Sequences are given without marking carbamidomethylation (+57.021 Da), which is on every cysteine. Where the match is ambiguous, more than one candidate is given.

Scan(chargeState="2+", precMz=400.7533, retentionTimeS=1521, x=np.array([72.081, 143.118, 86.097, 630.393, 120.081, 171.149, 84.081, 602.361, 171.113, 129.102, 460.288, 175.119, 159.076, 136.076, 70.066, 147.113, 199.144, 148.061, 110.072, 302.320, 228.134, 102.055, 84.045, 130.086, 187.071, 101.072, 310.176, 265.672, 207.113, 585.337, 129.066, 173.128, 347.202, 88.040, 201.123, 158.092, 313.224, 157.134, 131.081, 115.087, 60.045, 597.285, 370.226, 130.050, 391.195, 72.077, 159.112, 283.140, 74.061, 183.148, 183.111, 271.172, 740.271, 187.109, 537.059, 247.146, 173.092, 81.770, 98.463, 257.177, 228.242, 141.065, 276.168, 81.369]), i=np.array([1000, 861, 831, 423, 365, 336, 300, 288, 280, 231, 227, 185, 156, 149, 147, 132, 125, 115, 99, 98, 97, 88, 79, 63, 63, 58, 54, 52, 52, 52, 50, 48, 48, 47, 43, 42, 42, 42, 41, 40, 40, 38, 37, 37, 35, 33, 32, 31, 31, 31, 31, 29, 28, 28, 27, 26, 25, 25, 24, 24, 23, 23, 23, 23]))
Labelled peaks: immonium V = 72.081, a2 = 143.118, immonium L/I = 86.097, y6 = 630.393, b2 = 171.113, y4 = 460.288, y1 = 175.119, b3 = 228.134, y3 = 347.202, y1-NH3 = 158.092, immonium T = 74.061, TA internal = 173.092
Interpretation: AVGILTAR [95%]
Modifications: none
Mass error: +0.6 ppm
Explained intensity: 50%
Bonds covered: 5 of 7
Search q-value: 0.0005
Organism: Giardia duodenalis
Precursor neutral mass: 799.492 Da
Order taken from the database: A1-V2, T6-A7

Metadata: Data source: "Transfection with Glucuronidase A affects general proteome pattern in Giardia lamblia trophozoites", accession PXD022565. Source species: Giardia duodenalis assemblage B. Sample conditions: strain: WBC6; material: trophozoites; genotype: wild type (untransfected); medium: modified TYI-S-33. Protease used: trypsin. These are HCD spectra acquired on Q Exactive HF.